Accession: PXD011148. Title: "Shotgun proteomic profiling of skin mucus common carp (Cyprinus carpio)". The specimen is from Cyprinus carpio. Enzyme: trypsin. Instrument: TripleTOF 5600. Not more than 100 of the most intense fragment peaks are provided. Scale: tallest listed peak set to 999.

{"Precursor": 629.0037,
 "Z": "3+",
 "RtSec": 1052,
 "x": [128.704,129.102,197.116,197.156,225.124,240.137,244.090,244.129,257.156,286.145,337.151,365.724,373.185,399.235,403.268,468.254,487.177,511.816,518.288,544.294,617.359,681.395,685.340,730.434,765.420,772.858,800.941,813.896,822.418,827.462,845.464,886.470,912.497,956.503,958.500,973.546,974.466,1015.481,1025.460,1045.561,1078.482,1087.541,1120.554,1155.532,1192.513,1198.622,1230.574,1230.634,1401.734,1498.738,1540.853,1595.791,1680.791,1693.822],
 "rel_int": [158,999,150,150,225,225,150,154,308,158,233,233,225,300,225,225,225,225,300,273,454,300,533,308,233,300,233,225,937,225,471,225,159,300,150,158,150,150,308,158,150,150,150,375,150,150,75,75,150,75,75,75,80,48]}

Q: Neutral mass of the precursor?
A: Subtract 1.00728 from the m/z and multiply the result by 3: 1883.989 Da.

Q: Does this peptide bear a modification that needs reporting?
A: No modification to report.

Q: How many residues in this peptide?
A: It contains 16 residues.

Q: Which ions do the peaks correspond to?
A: 403.268 y3 +KQK, 518.288 y4 +D, 617.359 y5 +V, 730.434 y6 +L, 365.724 y6^2+, 845.464 y7 +D, 973.546 y8 +Q, 544.294 y9^2+ +N, 822.418 y14^2+, 886.470 y15^2+ +K, 129.102 y1-H2O, 827.462 y7-H2O, 956.503 y8-NH3, 1198.622 y10-H2O, 813.896 y14-NH3^2+, 487.177 int ENQD

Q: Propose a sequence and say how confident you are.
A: IKEINAENQDLVDKQK, probability 0.99

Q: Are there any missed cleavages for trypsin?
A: Uncut after K2 and K14; total 2.

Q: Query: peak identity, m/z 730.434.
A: m/z 730.434 = y6; the last 6 residues (LVDKQK), charge 1+.

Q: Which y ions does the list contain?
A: y3, y4, y5, y6, y7, y8, y9, y14 and y15.

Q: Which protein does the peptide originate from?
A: Si:ch211-14a17.10 (A0A8C1IGV3), residues 1052 to 1067 (shared; other genes: 5).